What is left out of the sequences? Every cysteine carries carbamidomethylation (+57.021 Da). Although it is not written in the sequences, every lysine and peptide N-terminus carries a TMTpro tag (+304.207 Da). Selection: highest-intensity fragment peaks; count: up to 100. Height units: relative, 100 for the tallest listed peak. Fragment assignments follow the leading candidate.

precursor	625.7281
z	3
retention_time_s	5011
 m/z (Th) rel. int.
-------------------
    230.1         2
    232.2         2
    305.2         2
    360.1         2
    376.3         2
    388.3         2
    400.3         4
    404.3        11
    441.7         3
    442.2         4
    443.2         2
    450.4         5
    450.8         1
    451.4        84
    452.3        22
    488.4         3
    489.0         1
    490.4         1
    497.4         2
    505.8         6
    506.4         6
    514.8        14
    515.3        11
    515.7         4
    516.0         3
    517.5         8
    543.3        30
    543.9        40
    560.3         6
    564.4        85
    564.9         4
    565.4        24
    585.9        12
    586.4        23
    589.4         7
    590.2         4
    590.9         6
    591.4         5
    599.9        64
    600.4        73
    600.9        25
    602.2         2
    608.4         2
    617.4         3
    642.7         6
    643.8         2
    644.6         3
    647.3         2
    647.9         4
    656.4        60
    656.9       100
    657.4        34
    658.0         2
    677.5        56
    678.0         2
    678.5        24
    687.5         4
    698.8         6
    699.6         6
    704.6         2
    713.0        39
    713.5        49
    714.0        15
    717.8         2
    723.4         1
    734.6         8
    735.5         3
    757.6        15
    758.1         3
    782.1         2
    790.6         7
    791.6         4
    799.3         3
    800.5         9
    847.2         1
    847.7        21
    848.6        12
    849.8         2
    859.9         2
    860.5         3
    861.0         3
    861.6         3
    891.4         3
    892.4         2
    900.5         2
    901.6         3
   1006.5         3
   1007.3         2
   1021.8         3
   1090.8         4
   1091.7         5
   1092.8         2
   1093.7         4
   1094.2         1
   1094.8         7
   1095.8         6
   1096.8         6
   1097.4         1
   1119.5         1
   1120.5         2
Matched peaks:
| m/z | ion |
|---|---|
| 451.4 | y1 |
| 564.4 | y2 |
| 677.5 | y3 |
| 790.6 | y4 |
| 847.7 | y5 |
| 488.4 | y6²⁺ |
| 442.2 | b1 |
| 589.4 | b2 |
| 900.5 | b5 |
| 514.8 | b6²⁺ |
| 543.3 | b7²⁺ |
| 599.9 | b8²⁺ |
| 656.4 | b9²⁺ |
| 713.0 | b10²⁺ |
| 586.4 | y8-H2O²⁺ |
| 452.3 | y1+i |
| 791.6 | y4+i |
| 848.6 | y5+i |
Interpretation: HFPLTQGILIK (0.99)
Chemical formula: C77[13C]14H149N17[15N]4O20; Error: -0.8 ppm; Protein match: Oligopeptide transport ATP-binding protein OppF (KY5_5215, A0A291QFJ7); Taxon: Streptomyces formicae; Observed mass: 1874.162 Da

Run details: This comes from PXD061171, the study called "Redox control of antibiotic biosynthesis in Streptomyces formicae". Organism of origin: Streptomyces formicae. Recorded for this sample: material: whole-cell biomass; medium: SFM agar; time: 5 days growth. The peptides come from proteins digested with trypsin. Instrument used: Orbitrap Eclipse. Fragmentation used: CID. Expect fragment mass errors of up to 0.5 m/z.